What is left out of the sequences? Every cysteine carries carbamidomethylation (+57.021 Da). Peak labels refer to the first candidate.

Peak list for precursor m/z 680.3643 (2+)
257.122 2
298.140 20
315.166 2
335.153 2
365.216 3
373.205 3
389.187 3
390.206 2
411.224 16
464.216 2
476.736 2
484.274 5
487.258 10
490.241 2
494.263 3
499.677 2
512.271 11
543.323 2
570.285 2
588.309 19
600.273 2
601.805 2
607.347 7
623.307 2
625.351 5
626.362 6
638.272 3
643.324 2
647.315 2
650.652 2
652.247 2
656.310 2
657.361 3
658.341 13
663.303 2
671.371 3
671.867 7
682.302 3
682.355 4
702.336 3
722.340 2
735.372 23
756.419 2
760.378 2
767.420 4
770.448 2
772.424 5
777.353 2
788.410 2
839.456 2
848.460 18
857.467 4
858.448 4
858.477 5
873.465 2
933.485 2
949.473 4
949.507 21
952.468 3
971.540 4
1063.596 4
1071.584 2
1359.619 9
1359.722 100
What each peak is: 298.140 [b3], 411.224 [b4], 484.274 [a5], 487.258 [y5], 494.263 [b5-H2O], 512.271 [b5], 588.309 [y6], 607.347 [b6-H2O], 625.351 [b6], 671.371 [p-H2O^2], 735.372 [y7], 772.424 [b7], 848.460 [y8], 873.465 [b8], 949.507 [y9], 1359.722 [p]
Plausible peptides:
  PAEITLFTGSPAR - almost certain
Modified residues: none | Molecular formula: C61H98N16O19 | Precursor mass error: -3.9 ppm | Share of listed intensity explained: 65% | Bond coverage: 6 of 12 | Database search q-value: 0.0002 | From protein: beta-N-acetylhexosaminidase (Amuc_0369, B2UN02) | Position in protein: 27-39 | Protein's organism: Akkermansia muciniphila | Neutral mass: 1358.714 Da

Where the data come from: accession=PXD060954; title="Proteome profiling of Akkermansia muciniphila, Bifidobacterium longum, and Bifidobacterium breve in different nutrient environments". The sample was prepared from Akkermansia muciniphila ATCC BAA-835. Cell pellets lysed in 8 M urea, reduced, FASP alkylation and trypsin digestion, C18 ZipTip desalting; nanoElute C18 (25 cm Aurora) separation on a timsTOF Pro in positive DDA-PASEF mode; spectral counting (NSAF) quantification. The digest was prepared with trypsin. Acquisition was done on timsTOF Pro.